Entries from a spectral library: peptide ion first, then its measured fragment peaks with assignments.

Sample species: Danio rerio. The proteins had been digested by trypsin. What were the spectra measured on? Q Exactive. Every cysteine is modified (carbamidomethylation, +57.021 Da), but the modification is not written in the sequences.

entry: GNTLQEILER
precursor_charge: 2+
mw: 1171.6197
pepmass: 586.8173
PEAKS
m=84.0447 i=131 immonium E-H2O
m=84.0811 i=71
m=86.0968 i=999 immonium L/I
m=101.0711 i=84 immonium Q
m=102.0550 i=96 immonium E
m=110.0714 i=114
m=115.0866 i=56
m=120.0807 i=341
m=127.0502 i=49
m=129.1020 i=103
m=130.0860 i=59
m=131.1176 i=80
m=136.0754 i=81
m=143.0811 i=50
m=143.1175 i=77
m=147.1125 i=109
m=155.0444 i=48 b_2-NH3+
m=157.1332 i=66
m=169.1335 i=41
m=171.1125 i=52
m=172.0712 i=145 b_2+
m=173.1283 i=43
m=175.1185 i=179 y_1+
m=185.1644 i=155
m=187.1437 i=86 int. TL-CO
m=197.1282 i=68 int. TL-H2O
m=201.1229 i=46
m=213.0324 i=108
m=213.1591 i=90
m=215.1385 i=71 int. TL
m=225.1222 i=46 int. EI-H2O
m=227.1160 i=40
m=233.1642 i=147
m=242.1494 i=126 int. LQ
m=243.1313 i=41 int. EI
m=255.1083 i=158 b_3-H2O+
m=273.1184 i=158 b_3+
m=286.1384 i=36
m=304.1606 i=62 y_2+
m=340.1979 i=48
m=341.1821 i=41
m=363.1869 i=53
m=385.2148 i=52 y_6-H2O++
m=417.2443 i=110 y_3+
m=440.2599 i=53
m=530.3287 i=124 y_4+
m=618.3573 i=42
m=640.3769 i=71
m=641.3699 i=43
m=659.3708 i=222 y_5+
m=677.4003 i=37
m=732.3478 i=37
m=753.4615 i=38
m=769.4207 i=64 y_6-H2O+
m=770.4052 i=90 y_6-NH3+
m=787.4275 i=449 y_6+
m=844.4633 i=56
m=845.4403 i=43
m=900.5132 i=169 y_7+
m=910.4512 i=59
m=929.5546 i=43
m=959.5236 i=40
m=960.5273 i=66
m=1001.5612 i=51 y_8+
Confidence in the match: firm, 99%

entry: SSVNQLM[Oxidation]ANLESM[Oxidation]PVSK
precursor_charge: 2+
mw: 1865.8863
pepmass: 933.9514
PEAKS
m=129.1020 i=402 y_1-H2O+
m=130.0863 i=192 y_1-NH3+
m=147.1127 i=346 y_1+
m=169.1335 i=160
m=175.0710 i=95 b_2+
m=175.1191 i=129
m=187.1074 i=147
m=197.1286 i=182
m=214.1192 i=126
m=215.1377 i=214
m=226.0823 i=139
m=234.1442 i=370 y_2+
m=243.1089 i=349
m=246.1814 i=187
m=256.1288 i=220 b_3-H2O+
m=308.0899 i=254
m=348.1372 i=148
m=356.1938 i=117 int. NQL
m=388.1831 i=130 b_4+
m=405.2097 i=132
m=430.2648 i=999 y_4+
m=460.3164 i=106
m=498.2312 i=112 b_5-H2O+
m=499.2186 i=133 b_5-NH3+
m=516.2430 i=171 b_5+
m=600.3335 i=102 y_6-CH4SO+
m=611.3125 i=122 b_6-H2O+
m=619.3220 i=122
m=629.3246 i=133 b_6+
m=664.3324 i=268 y_6+
m=730.3829 i=103
m=736.8209 i=104
m=737.3133 i=99
m=745.3337 i=126
m=793.3800 i=182 y_7+
m=798.3990 i=159
m=821.3859 i=122
m=836.4492 i=98
m=870.5054 i=188
m=902.4343 i=154
m=906.4665 i=214 y_8+
m=915.4941 i=97
m=916.4789 i=129
m=924.9667 i=135
m=950.4253 i=101
m=956.5090 i=152 y_9-CH4SO+
m=1020.4901 i=208 y_9+
m=1021.5139 i=112
m=1027.5455 i=278 y_10-CH4SO+
m=1091.5399 i=302 y_10+
m=1110.5801 i=162
m=1174.5756 i=503 y_11-CH4SO+
m=1179.4801 i=190
m=1180.4996 i=115
m=1223.6658 i=159
m=1238.5691 i=292 y_11+
m=1239.5952 i=168
m=1287.6542 i=250 y_12-CH4SO+
m=1288.6829 i=120
m=1293.5258 i=213
m=1294.5503 i=174
m=1351.6748 i=185 y_12+
m=1507.6720 i=138
m=1592.7612 i=102
Confidence in the match: firm, 99%

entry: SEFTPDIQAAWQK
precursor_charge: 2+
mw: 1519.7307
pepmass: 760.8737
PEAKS
m=110.0716 i=122
m=120.0810 i=968 immonium F
m=129.1023 i=232 y_1-H2O+
m=130.0861 i=137 y_1-NH3+
m=136.0757 i=359
m=147.1128 i=262 y_1+
m=157.1335 i=111
m=159.0917 i=117 immonium W
m=171.0764 i=106
m=171.1125 i=85
m=175.1184 i=132
m=176.1069 i=112
m=185.0923 i=77 int. PD-CO
m=187.1439 i=117
m=189.0869 i=450 a_2+
m=197.1280 i=81
m=201.1230 i=92
m=213.0869 i=214 int. PD
m=215.1389 i=100
m=217.0818 i=999 b_2+
m=221.1282 i=250 int. FT-CO
m=235.1436 i=199
m=249.1231 i=352 int. FT
m=251.1500 i=151
m=257.1604 i=69 y_2-H2O+
m=258.1451 i=156 y_2-NH3+
m=262.1387 i=107
m=263.1395 i=154
m=275.1724 i=89 y_2+
m=315.1445 i=84 int. WQ
m=326.1711 i=110 int. PDI
m=342.1483 i=113
m=364.1503 i=330 b_3+
m=447.1859 i=72 b_4-H2O+
m=454.2278 i=145 int. PDIQ
m=461.2515 i=237 y_3+
m=465.1991 i=159 b_4+
m=525.2667 i=127 int. PDIQA
m=528.7786 i=231 y_9++
m=532.2885 i=243 y_4+
m=596.3047 i=269 int. PDIQAA
m=603.3254 i=240 y_5+
m=660.3445 i=163
m=675.3411 i=76
m=714.3568 i=109 y_6-NH3+
m=731.3849 i=186 y_6+
m=737.3699 i=77
m=782.3854 i=121
m=808.3994 i=105
m=844.4686 i=171 y_7+
m=910.4332 i=71
m=937.4401 i=118
m=938.4418 i=130
m=947.4612 i=71
m=950.4928 i=76
m=959.4968 i=107 y_8+
m=963.4641 i=76
m=990.5271 i=67
m=1051.5498 i=88
m=1056.5470 i=892 y_9+
m=1132.5808 i=93
m=1151.5555 i=73
m=1157.5919 i=120 y_10+
m=1245.6343 i=68
Confidence in the match: firm, 99%

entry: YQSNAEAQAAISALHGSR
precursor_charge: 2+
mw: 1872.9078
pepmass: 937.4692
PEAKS
m=129.1020 i=503
m=130.0862 i=154
m=136.0755 i=594 immonium Y
m=147.1126 i=271
m=169.0964 i=113
m=169.1332 i=133
m=175.1189 i=385 y_1+
m=181.0968 i=299
m=201.1231 i=345
m=227.1017 i=131
m=229.1180 i=706
m=240.1340 i=118
m=260.1955 i=110
m=292.1286 i=360 b_2+
m=308.0885 i=343
m=319.1707 i=196 y_3+
m=328.1862 i=539
m=359.1537 i=110
m=386.2396 i=155
m=412.2217 i=122
m=456.2329 i=220 y_4+
m=536.2516 i=115
m=538.2736 i=189
m=569.3150 i=138 y_5+
m=640.3525 i=109 y_6+
m=653.2786 i=159
m=672.3132 i=107
m=692.3491 i=999
m=714.3798 i=125
m=727.3892 i=415 y_7+
m=797.4585 i=163
m=826.3364 i=113
m=837.3936 i=123
m=840.4634 i=264 y_8+
m=874.4595 i=228
m=896.4475 i=108
m=905.4423 i=135
m=906.4327 i=120
m=911.5082 i=355 y_9+
m=920.4389 i=206
m=928.9456 i=188 prec-NH3++
m=929.4242 i=237
m=982.5347 i=505 y_10+
m=984.5243 i=108
m=998.4548 i=325
m=1047.5137 i=108
m=1048.5199 i=139
m=1110.6014 i=465 y_11+
m=1111.5913 i=326
m=1180.6267 i=246
m=1181.6324 i=697 y_12+
m=1189.5774 i=131
m=1228.6528 i=126
m=1270.6167 i=123
m=1278.6333 i=118
m=1286.6323 i=193
m=1310.6860 i=446 y_13+
m=1320.6504 i=154
m=1365.6740 i=139
m=1366.6449 i=166
m=1381.7241 i=154 y_14+
m=1383.6912 i=581
m=1420.6534 i=193
m=1582.8004 i=328 y_16+
Confidence in the match: good, 90%

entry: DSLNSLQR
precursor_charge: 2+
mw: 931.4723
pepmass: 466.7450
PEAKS
m=70.0657 i=339
m=72.0813 i=353
m=74.0607 i=88
m=84.0447 i=111 immonium Q-NH3
m=84.0812 i=193
m=86.0968 i=999 immonium L/I
m=87.0556 i=76 immonium N
m=88.0397 i=74 a_1+
m=101.0711 i=90 immonium Q
m=102.0552 i=86
m=110.0714 i=102
m=120.0808 i=151
m=129.0656 i=40
m=129.1021 i=232
m=130.0501 i=33
m=130.0862 i=110
m=136.0755 i=259
m=143.1178 i=36
m=147.1125 i=175
m=156.0763 i=46
m=158.0922 i=33 y_1-NH3+
m=173.1284 i=84
m=175.0714 i=90 a_2+
m=175.1186 i=233 y_1+
m=183.1124 i=76
m=184.0716 i=29
m=187.1438 i=297
m=196.1442 i=38
m=197.1281 i=84
m=199.1074 i=32
m=199.1797 i=39
m=201.1229 i=166
m=202.0824 i=47
m=203.0662 i=58 b_2+
m=205.0967 i=30
m=214.1550 i=32
m=215.1385 i=89
m=223.1070 i=59
m=228.1336 i=37
m=229.1182 i=38
m=234.1234 i=30
m=244.1655 i=47
m=246.1818 i=30
m=258.1436 i=32
m=270.1452 i=33
m=290.1456 i=54
m=298.1399 i=41 b_3-H2O+
m=303.1775 i=37 y_2+
m=352.6566 i=67
m=369.2738 i=255
m=416.2609 i=35 y_3+
m=419.1868 i=58
m=456.7605 i=32
m=503.2918 i=121 y_4+
m=566.2570 i=113
m=590.3130 i=82
m=600.3063 i=72 y_5-NH3+
m=607.2582 i=30
m=617.3354 i=231 y_5+
m=689.3828 i=33
m=700.3497 i=31
m=704.3019 i=44
m=717.3715 i=54
m=730.4252 i=41 y_6+
Confidence in the match: firm, 99%

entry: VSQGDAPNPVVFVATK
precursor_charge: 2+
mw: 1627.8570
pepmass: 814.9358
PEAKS
m=120.0807 i=262 immonium F
m=129.1020 i=427 y_1-H2O+
m=130.0859 i=182 y_1-NH3+
m=136.0750 i=189
m=147.1125 i=282 y_1+
m=169.0970 i=129 b_2-H2O+
m=169.1329 i=124
m=171.1124 i=110
m=173.1275 i=121
m=175.1185 i=246
m=183.1486 i=119
m=187.1070 i=117 b_2+
m=197.1285 i=138
m=199.1801 i=556
m=201.1225 i=137
m=212.1019 i=301
m=213.0323 i=828
m=215.1387 i=165
m=216.0972 i=185
m=226.1184 i=104
m=227.1743 i=406
m=230.1127 i=124
m=235.0139 i=182
m=242.1496 i=138
m=243.1330 i=118
m=248.1597 i=121 y_2+
m=270.1450 i=205
m=274.1865 i=320
m=296.1966 i=130 int. PVV
m=297.1542 i=106 b_3-H2O+
m=297.1911 i=182
m=301.1131 i=189 int. QGD
m=319.1976 i=149 y_3+
m=325.1862 i=184
m=565.3327 i=318 y_5+
m=658.3323 i=195
m=658.8375 i=245
m=664.4069 i=135 y_6+
m=704.3195 i=346
m=708.3677 i=223
m=708.9050 i=426
m=817.4260 i=202
m=851.3890 i=138
m=860.5248 i=350 y_8+
m=874.4243 i=836
m=878.3987 i=167
m=945.4845 i=191
m=973.5013 i=186
m=991.4832 i=215
m=992.4831 i=257
m=1058.5791 i=132
m=1059.5406 i=133
m=1060.5261 i=349
m=1071.6165 i=999 y_10+
m=1129.6113 i=148
m=1142.6541 i=205 y_11+
m=1188.5991 i=141
m=1189.5719 i=339
m=1218.6080 i=141
m=1219.6158 i=215
m=1227.6401 i=143
m=1228.6611 i=110
m=1257.6732 i=110 y_12+
m=1314.7004 i=285 y_13+
Confidence in the match: firm, 99%